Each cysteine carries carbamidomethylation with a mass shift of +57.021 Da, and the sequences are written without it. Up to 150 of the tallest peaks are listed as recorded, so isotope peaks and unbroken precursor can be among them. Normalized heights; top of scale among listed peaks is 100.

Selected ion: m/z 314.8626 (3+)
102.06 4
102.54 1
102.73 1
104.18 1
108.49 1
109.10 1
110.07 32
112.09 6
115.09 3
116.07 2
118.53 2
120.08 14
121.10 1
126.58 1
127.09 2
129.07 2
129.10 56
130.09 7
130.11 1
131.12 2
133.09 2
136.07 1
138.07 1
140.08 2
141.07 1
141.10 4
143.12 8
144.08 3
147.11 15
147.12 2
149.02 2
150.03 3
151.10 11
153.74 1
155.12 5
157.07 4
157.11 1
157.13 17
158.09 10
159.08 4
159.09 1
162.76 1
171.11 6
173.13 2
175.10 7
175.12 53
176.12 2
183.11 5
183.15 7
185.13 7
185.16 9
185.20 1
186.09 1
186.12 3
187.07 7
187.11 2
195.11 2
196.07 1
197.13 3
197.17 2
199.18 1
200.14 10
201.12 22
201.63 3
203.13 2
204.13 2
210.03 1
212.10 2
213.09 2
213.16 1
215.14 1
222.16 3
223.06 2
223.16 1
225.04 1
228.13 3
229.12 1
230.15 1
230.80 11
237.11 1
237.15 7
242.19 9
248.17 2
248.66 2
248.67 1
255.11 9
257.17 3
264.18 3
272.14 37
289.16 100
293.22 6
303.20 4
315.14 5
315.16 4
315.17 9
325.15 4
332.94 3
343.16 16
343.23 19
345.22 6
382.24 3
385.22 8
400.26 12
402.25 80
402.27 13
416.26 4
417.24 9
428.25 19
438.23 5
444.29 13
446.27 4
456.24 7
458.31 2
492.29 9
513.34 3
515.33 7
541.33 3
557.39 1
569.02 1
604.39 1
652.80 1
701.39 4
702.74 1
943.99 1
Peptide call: LKGEILNR (strong)
Modified residues: none
Elemental formula: C41H75N13O12
Theoretical neutral mass: 941.5658 Da
Share of listed intensity explained: 41%
Cleavages seen: 5 of 7
Organism: Mus musculus
Annotation: 289.16 is y2+, 402.25 is y3+, 175.12 is y1+, 272.14 is y2-NH3+, 428.25 is b4+, 400.26 is a4+, 158.09 is y1-NH3+, 242.19 is b2+, 315.17 is internal KGE, 385.22 is y3-NH3+, 515.33 is y4+, 112.09 is immonium R-NH3, 102.06 is immonium E, 701.39 is y6+, 141.10 is b3-H2O++, 513.34 is a5+, 541.33 is b5+, 176.12 is y1+ M+1, 157.11 is y1-H2O+

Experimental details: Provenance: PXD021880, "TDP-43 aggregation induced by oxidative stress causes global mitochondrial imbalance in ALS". The specimen is from Mus musculus. The protein sample was treated with trypsin for digestion. Data were collected on Q Exactive HF. Fragments with a clear isotope pattern were recalculated as singly charged ions.